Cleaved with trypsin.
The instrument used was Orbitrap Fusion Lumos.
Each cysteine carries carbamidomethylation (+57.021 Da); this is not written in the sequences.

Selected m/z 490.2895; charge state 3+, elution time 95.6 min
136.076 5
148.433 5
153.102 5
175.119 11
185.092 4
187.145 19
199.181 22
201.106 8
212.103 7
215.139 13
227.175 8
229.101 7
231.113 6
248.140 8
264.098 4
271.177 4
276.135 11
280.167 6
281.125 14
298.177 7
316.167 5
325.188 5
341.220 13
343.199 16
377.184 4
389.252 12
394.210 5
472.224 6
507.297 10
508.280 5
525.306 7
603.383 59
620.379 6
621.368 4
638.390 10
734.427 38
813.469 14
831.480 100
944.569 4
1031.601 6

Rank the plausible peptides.
LINPSLPMLTTIR, near certain, 99%

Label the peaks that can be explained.
- 175.12: y1
- 185.09: internal PS
- 187.15: internal LT-CO
- 199.18: a2
- 201.11: internal PM-CO
- 212.10: internal NP
- 215.14: internal LT
- 227.18: b2
- 229.10: internal PM
- 271.18: y2-NH3
- 280.17: internal PSL-H2O
- 298.18: internal PSL
- 325.19: internal INP
- 341.22: b3
- 389.25: y3
- 507.30: b5-H2O
- 508.28: b5-NH3
- 525.31: b5
- 603.38: y5
- 620.38: b6-H2O
- 621.37: b6-NH3
- 638.39: b6
- 734.43: y6
- 813.47: y7-H2O
- 831.48: y7
- 944.57: y8
- 1031.60: y9

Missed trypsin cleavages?
No site was missed.

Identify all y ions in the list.
y1, y3, y5, y6, y7, y8 and y9.

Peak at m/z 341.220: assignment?
m/z 341.220 is due to b3, that is, the first 3 residues (LIN), charge 1+.